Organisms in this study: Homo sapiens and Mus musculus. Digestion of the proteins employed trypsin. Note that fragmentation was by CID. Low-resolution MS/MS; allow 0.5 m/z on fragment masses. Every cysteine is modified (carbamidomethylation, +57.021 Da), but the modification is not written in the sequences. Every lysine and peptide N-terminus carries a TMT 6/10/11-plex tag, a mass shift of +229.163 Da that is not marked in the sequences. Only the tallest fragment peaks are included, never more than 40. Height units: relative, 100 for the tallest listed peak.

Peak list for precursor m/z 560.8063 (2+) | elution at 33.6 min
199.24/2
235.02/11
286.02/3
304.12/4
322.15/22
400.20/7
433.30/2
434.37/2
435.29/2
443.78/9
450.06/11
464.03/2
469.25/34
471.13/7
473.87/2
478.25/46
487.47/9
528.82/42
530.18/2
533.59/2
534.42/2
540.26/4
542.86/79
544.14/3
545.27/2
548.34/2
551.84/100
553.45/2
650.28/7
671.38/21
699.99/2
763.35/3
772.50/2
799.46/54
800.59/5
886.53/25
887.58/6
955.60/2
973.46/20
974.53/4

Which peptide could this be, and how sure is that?
QLSLQSSE
Certainty: near certain, 99%
Other candidates: -

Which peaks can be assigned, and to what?
y2+ at 235.02 | y3+ at 322.15 | y4+ at 450.06 | y6+ at 650.28 | y7+ at 763.35 | b4+ at 671.38 | b5+ at 799.46 | b6+ at 886.53 | b7+ at 973.46 | y3-H2O+ at 304.12 | b3-H2O+ at 540.26 | b7-H2O+ at 955.60 | a3+ at 530.18 | precursor-H2O++ at 551.84 | b5+ 13C at 800.59 | b6+ 13C at 887.58 | b7+ 13C at 974.53

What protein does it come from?
Tyrosine-protein phosphatase non-receptor type 5 (Ptpn5, P54830, Mus musculus), residues 534 to 541.